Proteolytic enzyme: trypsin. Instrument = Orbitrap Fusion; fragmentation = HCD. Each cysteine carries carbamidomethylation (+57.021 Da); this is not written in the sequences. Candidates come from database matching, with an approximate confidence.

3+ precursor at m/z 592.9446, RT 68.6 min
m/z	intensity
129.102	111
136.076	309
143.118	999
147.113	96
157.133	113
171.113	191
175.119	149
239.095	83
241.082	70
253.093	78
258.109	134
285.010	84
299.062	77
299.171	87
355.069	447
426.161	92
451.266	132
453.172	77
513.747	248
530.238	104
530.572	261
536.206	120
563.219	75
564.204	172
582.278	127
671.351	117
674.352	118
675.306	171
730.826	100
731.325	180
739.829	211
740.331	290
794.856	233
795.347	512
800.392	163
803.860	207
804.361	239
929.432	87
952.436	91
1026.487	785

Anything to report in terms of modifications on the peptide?
Negative.

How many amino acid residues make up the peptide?
The peptide is 15 residues long.

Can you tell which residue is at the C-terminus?
Residue: arginine (R).

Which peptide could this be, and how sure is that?
GIQEADHPEEGYYIR (almost certain, 99%)

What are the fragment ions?
imm. Y 136.076 | a(2) 143.118 | b(2) 171.113 | y(1) 175.119 | internal DH 253.093 | internal QE 258.109 | b(3) 299.171 | y(3) 451.266 | internal EADH 453.172 | y(8)++ 513.747 | y(9)++ 582.278 | y(5) 671.351 | y(11)++ 675.306 | y(12)-H2O++ 730.826 | y(12)++ 739.829 | y(12)++ M+1 740.331 | y(13)-H2O++ 794.856 | y(13)-NH3++ 795.347 | y(6) 800.392 | y(13)++ 803.860 | y(13)++ M+1 804.361 | y(7) 929.432 | y(8) 1026.487

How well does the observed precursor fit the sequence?
Theoretical m/z 592.9444; mass error +0.3 ppm.

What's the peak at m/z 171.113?
m/z 171.113 corresponds to b(2), i.e. the first 2 residues (GI), charge 1+.

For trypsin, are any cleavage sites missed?
No missed sites.